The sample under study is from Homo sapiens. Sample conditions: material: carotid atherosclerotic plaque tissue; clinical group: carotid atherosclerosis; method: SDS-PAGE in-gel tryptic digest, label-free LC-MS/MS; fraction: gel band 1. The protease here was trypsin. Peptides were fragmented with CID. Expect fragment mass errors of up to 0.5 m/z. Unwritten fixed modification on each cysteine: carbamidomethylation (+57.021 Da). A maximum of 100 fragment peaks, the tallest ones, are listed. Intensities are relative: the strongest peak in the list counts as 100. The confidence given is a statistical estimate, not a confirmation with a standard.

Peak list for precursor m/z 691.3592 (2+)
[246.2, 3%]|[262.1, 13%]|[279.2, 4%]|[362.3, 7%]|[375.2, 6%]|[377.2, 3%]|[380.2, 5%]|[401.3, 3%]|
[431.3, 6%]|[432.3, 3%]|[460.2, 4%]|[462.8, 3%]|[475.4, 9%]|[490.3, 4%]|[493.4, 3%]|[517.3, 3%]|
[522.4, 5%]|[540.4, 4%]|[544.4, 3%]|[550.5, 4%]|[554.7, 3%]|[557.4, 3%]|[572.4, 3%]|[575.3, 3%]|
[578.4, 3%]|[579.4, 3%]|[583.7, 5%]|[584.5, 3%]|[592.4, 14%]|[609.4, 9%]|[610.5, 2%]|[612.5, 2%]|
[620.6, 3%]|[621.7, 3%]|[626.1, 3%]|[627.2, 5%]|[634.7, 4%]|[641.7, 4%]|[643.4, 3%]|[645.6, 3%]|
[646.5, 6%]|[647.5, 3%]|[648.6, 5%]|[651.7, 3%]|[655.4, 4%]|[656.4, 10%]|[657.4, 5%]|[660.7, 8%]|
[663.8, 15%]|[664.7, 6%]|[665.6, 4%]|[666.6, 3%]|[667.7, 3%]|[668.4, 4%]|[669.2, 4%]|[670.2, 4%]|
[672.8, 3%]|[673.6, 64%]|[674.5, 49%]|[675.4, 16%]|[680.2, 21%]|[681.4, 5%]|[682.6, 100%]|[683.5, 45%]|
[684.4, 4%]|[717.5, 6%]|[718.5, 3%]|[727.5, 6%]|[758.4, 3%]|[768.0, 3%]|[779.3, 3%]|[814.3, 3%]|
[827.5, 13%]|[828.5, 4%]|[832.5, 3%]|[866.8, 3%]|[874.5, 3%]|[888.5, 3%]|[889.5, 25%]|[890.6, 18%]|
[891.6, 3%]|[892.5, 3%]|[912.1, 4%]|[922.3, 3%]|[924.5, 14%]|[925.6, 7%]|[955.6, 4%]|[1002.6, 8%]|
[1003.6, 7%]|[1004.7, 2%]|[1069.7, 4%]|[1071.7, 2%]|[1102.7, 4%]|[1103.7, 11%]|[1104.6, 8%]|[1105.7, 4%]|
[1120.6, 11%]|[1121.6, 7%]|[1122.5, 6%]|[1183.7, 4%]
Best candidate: [Formyl]-LHTLGDNLLDSR
P(correct): 85%
Alternative assignments: something else (confidence 15%)
Calculated monoisotopic mass: 1380.6997 Da
Intensity explained: 33%
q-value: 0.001
Protein: Laminin subunit beta-1 (LAMB1, P07942)
Position in protein: 240-251
Species: Homo sapiens
Labelled peaks:
- y2, 262.1
- y3, 377.2
- y4, 490.3
- y7, 832.5
- y8, 889.5
- y9, 1002.6
- y10, 1103.7
- b2, 279.2
- b3, 380.2
- b4, 493.4
- b7, 779.3
- b8, 892.5
- b10, 1120.6
- b3-H2O, 362.3
- b4-H2O, 475.4
- b8-H2O, 874.5
- b10-H2O, 1102.7
- a5, 522.4
- prec-H2O++, 682.6
- y8 13C, 890.6
- y10 13C, 1104.6
- b10 13C, 1121.6